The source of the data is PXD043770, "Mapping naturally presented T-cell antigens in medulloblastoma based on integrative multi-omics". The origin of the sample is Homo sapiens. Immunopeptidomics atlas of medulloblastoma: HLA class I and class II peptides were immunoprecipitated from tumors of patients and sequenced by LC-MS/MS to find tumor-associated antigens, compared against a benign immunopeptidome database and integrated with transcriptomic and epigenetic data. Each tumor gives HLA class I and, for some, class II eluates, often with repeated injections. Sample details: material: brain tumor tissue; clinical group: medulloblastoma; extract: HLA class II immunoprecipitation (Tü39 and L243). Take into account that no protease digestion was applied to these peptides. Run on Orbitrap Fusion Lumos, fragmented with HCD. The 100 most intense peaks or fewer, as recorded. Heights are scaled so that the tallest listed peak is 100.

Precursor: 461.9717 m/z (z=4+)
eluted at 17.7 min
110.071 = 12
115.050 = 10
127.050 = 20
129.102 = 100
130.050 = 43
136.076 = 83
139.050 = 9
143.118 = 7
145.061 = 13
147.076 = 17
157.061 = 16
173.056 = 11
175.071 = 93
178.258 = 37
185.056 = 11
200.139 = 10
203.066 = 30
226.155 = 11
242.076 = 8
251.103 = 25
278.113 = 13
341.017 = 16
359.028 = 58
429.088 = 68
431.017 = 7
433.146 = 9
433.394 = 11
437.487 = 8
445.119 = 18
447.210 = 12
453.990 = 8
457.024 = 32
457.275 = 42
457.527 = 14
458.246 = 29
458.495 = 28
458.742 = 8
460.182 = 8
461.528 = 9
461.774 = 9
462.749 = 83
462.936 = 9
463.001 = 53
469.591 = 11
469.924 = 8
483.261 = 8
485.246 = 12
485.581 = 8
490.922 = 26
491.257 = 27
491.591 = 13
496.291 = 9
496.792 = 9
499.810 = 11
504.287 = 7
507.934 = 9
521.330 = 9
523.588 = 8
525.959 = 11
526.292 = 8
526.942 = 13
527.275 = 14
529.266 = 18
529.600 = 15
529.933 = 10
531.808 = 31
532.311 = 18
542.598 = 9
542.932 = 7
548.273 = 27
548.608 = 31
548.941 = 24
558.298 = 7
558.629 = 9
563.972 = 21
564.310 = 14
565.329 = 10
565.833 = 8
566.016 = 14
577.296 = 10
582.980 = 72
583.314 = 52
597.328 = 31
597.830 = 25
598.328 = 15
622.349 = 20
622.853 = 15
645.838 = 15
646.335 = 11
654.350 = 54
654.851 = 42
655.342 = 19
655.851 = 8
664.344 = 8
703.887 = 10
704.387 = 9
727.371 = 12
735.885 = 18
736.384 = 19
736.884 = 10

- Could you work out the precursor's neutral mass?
  1843.858 Da = 4 × (m/z − 1.00728).

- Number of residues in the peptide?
  16 residues long.

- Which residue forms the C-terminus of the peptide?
  That is glutamine (Q).

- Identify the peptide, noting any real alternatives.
  DSGDYNMAKAKM(+15.99)KNKQ
Probability correct: 0.99

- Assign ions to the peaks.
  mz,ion
175.071,a2
136.076,immonium Y
654.350,y11^2
130.050,y1-17
654.851,y11^2 M+1
597.328,y10^2
531.808,y9^2
548.608,y14^3 M+1
203.066,b2
491.257,y12^3 M+1
548.273,y14^3
490.922,y12^3
597.830,y10^2 M+1
548.941,y14^3 M+2
622.349,y11-64^2
736.384,y12^2 M+1
735.885,y12^2
529.266,y13^3
532.311,y9^2 M+1
147.076,y1
529.600,y13^3 M+1
622.853,y11-64^2 M+1
598.328,y10^2 M+2
645.838,y11-17^2
491.591,y12^3 M+2
727.371,y12-17^2
499.810,y9-64^2
185.056,b2-18
646.335,y11-17^2 M+1
529.933,y13^3 M+2
703.887,y12-64^2
565.329,y10-64^2
736.884,y12^2 M+2
496.792,y8^2 M+1
496.291,y8^2
704.387,y12-64^2 M+1
242.076,b3-18
664.344,y5
565.833,y10-64^2 M+1